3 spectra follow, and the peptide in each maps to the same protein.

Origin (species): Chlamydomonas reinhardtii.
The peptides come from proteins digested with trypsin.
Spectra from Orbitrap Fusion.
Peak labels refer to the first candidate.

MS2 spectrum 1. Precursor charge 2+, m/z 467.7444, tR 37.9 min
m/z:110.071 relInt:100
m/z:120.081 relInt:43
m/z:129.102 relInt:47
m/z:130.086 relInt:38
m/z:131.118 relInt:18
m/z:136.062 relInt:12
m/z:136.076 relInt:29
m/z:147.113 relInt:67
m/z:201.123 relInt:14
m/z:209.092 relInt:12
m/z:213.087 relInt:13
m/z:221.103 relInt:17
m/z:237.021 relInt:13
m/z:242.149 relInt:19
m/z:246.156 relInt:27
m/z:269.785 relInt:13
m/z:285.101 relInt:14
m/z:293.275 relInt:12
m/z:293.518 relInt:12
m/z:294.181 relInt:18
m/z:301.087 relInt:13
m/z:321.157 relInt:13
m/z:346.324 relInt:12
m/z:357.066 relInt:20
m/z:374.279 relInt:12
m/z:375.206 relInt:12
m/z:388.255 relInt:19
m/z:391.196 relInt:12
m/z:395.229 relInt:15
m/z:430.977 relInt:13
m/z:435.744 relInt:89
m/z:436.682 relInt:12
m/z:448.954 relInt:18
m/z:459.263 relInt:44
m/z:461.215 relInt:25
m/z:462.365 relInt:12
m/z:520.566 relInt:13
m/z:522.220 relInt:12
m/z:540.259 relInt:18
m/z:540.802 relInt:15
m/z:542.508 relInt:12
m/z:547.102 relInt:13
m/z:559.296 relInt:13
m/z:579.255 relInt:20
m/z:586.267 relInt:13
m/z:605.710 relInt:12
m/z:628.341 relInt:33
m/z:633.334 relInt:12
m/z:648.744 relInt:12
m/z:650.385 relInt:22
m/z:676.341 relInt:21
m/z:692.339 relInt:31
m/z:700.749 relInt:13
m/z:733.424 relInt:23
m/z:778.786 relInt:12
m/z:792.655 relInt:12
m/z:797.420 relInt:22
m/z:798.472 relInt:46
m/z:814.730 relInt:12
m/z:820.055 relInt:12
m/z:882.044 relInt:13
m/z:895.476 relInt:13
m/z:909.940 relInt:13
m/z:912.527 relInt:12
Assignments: 147.11 = y1 +K | 294.18 = y2 +F | 395.23 = y3 +T | 650.39 = y6 +AAI | 797.42 = y7 +M(ox) | 285.10 = b2 +HM(ox) | 540.26 = b5 +AAI | 321.16 = b6^2+ +T | 129.10 = y1-H2O | 130.09 = y1-NH3 | 733.42 = y7-CH4SO | 221.10 = b2-CH4SO | 435.74 = precursor-CH4SO^2+ | 110.07 = imm. H | 120.08 = imm. F
Call: HM(ox)AAITFK
Match confidence: very strong, 99%
Other contenders: n/a

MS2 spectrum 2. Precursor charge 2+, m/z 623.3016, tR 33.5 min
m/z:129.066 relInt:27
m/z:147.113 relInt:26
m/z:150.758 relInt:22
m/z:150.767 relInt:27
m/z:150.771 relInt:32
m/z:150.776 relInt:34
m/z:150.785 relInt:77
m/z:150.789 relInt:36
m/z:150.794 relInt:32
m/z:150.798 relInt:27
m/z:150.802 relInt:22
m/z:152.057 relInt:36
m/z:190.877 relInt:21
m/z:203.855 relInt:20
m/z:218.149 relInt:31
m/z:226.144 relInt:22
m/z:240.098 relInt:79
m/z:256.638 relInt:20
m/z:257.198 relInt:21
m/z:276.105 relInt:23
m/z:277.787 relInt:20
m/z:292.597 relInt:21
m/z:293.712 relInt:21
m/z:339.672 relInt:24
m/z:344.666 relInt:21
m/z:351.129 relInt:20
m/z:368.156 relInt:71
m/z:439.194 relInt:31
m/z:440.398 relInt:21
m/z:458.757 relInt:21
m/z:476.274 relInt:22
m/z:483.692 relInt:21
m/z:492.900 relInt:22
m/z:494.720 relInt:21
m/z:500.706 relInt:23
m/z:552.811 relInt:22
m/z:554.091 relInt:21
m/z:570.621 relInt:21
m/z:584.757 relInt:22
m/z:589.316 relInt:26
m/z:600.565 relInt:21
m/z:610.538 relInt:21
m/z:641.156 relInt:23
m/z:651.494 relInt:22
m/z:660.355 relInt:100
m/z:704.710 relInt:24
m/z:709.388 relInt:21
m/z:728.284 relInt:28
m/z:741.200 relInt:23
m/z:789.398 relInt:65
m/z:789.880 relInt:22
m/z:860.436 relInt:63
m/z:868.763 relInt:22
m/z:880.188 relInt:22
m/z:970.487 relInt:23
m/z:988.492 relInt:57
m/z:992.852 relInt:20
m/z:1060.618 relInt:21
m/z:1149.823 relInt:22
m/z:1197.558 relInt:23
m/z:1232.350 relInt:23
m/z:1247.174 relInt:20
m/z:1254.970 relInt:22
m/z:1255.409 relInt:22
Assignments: 147.11 = y1 +K | 218.15 = y2 +A | 589.32 = y5 +EEL | 660.36 = y6 +A | 789.40 = y7 +E | 860.44 = y8 +A | 988.49 = y9 +Q | 970.49 = y9-H2O | 240.10 = b2-H2O | 368.16 = b3-H2O | 439.19 = b4-H2O
Call: EQQAEAEELAK
Match confidence: very strong, 99%
Other contenders: n/a

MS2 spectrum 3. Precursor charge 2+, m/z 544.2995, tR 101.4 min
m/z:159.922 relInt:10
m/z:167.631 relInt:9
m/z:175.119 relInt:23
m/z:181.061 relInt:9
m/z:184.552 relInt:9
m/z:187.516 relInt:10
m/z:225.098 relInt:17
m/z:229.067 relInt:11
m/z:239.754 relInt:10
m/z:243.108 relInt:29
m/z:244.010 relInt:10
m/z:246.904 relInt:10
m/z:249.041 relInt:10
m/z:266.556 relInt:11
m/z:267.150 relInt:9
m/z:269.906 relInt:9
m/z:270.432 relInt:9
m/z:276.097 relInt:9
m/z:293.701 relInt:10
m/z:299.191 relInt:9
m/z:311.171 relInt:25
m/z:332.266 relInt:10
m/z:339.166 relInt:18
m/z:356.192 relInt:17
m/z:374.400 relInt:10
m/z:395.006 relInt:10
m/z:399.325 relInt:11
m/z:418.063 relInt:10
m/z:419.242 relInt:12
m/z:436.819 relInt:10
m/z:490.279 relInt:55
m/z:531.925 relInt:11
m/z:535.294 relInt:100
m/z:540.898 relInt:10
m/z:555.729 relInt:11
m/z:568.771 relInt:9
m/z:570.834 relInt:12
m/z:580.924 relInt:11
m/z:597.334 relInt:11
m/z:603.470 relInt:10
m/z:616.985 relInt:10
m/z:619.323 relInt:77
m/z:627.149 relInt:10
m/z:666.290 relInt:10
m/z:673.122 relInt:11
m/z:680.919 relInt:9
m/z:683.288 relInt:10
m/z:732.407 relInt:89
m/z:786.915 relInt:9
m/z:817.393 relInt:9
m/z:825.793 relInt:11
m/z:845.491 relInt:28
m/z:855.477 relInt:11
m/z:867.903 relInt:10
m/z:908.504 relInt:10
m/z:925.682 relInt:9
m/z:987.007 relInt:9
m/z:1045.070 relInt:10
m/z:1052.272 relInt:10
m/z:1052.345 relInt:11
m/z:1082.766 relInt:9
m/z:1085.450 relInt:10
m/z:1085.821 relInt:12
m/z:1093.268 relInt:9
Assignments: 175.12 = y1 +R | 419.24 = y3 +MI | 490.28 = y4 +A | 619.32 = y5 +E | 732.41 = y6 +L | 845.49 = y7 +I | 243.11 = b2 +QN | 356.19 = b3 +I | 225.10 = b2-H2O | 339.17 = b3-NH3 | 535.29 = precursor-H2O^2+
Call: QNILEAMIR
Match confidence: very strong, 99%
Other contenders: n/a

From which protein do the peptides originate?
Importin N-terminal domain-containing protein (CHLRE_13g562450v5, A0A2K3CZ13).

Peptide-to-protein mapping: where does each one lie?
HMAAITFK (56-63), QNILEAMIR (98-106), EQQAEAEELAK (907-917).

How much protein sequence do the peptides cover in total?
The covered part amounts to 28 of 1042 residues (3%).